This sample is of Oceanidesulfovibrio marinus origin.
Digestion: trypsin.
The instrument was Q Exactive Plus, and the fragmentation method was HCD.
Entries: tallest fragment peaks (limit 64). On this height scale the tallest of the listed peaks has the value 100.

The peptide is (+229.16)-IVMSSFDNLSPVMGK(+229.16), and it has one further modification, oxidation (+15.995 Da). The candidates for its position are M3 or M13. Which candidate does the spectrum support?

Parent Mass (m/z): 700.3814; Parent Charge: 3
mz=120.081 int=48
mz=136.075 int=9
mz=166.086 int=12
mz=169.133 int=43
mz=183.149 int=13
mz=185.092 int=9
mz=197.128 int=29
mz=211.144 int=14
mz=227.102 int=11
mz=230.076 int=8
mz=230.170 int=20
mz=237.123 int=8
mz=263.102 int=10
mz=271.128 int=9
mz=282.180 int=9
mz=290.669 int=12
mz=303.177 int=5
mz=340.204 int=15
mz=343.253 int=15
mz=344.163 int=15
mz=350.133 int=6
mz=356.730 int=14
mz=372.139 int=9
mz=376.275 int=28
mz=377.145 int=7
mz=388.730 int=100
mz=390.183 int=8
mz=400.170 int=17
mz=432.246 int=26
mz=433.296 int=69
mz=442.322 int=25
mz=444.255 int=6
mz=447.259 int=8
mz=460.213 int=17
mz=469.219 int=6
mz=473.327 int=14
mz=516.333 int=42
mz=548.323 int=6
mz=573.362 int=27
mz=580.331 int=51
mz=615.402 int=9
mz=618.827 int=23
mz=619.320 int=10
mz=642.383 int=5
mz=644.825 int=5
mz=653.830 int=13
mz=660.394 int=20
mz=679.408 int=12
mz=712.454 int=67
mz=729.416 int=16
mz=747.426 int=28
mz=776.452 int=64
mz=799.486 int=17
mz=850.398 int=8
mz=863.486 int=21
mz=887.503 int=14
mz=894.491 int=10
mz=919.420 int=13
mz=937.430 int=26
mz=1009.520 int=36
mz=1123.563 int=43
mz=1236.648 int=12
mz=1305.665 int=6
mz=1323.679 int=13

Result: site M13, (+229.16)-IVMSSFDNLSPVM(+15.99)GK(+229.16). A fit to y5 2+ at 388.730, y3 at 580.331 and y5 at 776.452 is obtained with M13 and not with M3.

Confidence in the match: 99%
Peaks accounted for: y1 = 376.275, y2 = 433.296, y3 = 580.331, y3 2+ = 290.669, y4 2+ = 340.204, y5 = 776.452, y5 2+ = 388.730, y6 = 863.486, y6 2+ = 432.246, b1 = 343.253, b2 = 442.322, b3 = 573.362, b4 = 660.394, b5 = 747.426, b6 = 894.491, b7 = 1009.520, b8 = 1123.563, b9 = 1236.648, b10 = 1323.679, y3-CH4SO = 516.333, y4-CH4SO = 615.402, y5-CH4SO = 712.454, y5-CH4SO 2+ = 356.730, y6-CH4SO = 799.486, b4-H2O = 642.383, b5-H2O = 729.416, b10-H2O = 1305.665, internal-PV-CO = 169.133, internal-SP = 185.092, internal-PV = 197.128, internal-DN = 230.076, internal-FD = 263.102, internal-PVM(+15.99) = 344.163, internal-SFD = 350.133, internal-FDN = 377.145, imm(F) = 120.081, tag ion = 230.170